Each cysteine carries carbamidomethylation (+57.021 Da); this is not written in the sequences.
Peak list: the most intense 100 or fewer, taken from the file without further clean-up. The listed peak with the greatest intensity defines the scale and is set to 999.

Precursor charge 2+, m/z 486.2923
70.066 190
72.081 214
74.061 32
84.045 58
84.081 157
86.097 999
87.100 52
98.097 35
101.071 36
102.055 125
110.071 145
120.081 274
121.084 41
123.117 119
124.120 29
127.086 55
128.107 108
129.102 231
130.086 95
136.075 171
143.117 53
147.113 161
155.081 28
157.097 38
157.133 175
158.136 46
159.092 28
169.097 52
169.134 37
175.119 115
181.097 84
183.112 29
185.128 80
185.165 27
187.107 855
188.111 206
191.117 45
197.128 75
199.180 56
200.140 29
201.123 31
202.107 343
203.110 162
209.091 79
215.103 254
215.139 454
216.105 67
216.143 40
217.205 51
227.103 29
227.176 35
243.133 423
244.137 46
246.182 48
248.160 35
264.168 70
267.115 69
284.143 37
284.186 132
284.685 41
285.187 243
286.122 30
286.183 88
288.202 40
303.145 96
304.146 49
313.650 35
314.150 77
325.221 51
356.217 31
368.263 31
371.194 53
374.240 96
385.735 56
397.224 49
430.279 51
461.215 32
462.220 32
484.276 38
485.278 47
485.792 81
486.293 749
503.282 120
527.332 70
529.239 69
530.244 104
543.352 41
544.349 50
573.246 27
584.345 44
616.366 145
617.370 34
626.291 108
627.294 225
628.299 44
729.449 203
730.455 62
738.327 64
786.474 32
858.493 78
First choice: IEIIEGAVK [high]
Modified residues: none
Calculated mass: 970.5699 Da
From protein: Transmembrane protein 45B (Tmem45b, Q8VCZ2)
Organism: Mus musculus
Order not fixed by the main ion series: G6-A7
Fragment annotation: 72.081 [immonium V], 84.045 [immonium E-H2O], 84.081 [immonium K-NH3], 86.097 [immonium L/I], 87.100 [immonium L/I iso1], 102.055 [immonium E], 129.102 [y1-H2O], 130.086 [y1-NH3], 147.113 [y1], 215.139 [a2], 216.143 [a2 iso1], 243.133 [b2], 244.137 [b2 iso1], 246.182 [y2], 356.217 [b3], 371.194 [internal IEGA], 374.240 [y4], 486.293 [p 2+], 503.282 [y5], 616.366 [y6], 617.370 [y6 iso1], 729.449 [y7], 730.455 [y7 iso1], 858.493 [y8]

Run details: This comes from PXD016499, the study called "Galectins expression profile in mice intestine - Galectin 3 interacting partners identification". Biological source: Mus musculus. The sample: strain: C57BL/6; material: jejunum enterocytes. Enzyme used for proteolysis: trypsin. Fragmentation by HCD.